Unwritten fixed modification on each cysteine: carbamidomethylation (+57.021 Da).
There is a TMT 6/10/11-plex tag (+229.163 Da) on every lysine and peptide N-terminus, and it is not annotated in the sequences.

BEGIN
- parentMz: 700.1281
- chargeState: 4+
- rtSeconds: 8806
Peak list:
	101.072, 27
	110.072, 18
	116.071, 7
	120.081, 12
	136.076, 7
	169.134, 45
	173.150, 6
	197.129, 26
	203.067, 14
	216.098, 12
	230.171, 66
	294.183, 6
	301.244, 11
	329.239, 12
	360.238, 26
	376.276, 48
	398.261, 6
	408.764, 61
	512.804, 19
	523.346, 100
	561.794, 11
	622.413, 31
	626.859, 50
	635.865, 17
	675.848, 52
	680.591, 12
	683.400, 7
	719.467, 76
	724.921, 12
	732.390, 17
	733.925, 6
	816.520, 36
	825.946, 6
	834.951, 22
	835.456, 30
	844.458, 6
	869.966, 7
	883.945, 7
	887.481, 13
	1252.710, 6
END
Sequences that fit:
1. VS[Phospho]LERLDLDLTSDSQPPVFK: almost certain
Calculated monoisotopic mass: 2796.4716 Da
Share of listed intensity explained: 89%
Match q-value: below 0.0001
Source protein: Transcription intermediary factor 1-beta (Trim28, Q62318)
Protein's organism: Mus musculus
Observed mass: 2796.483 Da
Residues the ladder does not order: S2-D7, L8-D9, T11-D13, S14-Q15
Labelled peaks:
  523.346 y2
  719.467 y4
  230.171 tag ion
  408.764 y5²⁺
  675.848 b9²⁺
  626.859 b9-H3PO4²⁺
  376.276 y1
  169.134 PV-CO internal
  816.520 y5
  622.413 y3
  835.456 b13-H3PO4²⁺ isotope
  101.072 immonium Q
  197.129 PV internal
  360.238 y4²⁺
  834.951 b13-H3PO4²⁺
  512.804 b7-H3PO4²⁺
  732.390 b10²⁺
  203.067 SD internal
  329.239 b1
  216.098 SQ internal
  120.081 immonium F
  301.244 a1
  561.794 b7²⁺
  883.945 b13²⁺
  683.400 b10-H3PO4²⁺
  733.925 b11-H3PO4²⁺
  398.261 b2-H3PO4
  1252.710 b9-H3PO4
  294.183 PPV internal

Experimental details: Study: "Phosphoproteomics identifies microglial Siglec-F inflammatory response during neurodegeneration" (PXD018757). Material from Mus musculus was analysed. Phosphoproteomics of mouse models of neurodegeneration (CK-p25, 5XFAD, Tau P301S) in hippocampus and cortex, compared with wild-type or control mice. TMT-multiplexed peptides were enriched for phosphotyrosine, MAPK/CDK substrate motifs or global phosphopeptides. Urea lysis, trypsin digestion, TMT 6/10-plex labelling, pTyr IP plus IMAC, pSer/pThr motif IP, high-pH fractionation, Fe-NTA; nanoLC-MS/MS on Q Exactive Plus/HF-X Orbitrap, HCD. The sample: method: TMT labelled, phosphopeptide enrichment, LC-MS/MS. The proteins underwent trypsin digestion. How were the ions fragmented? By HCD.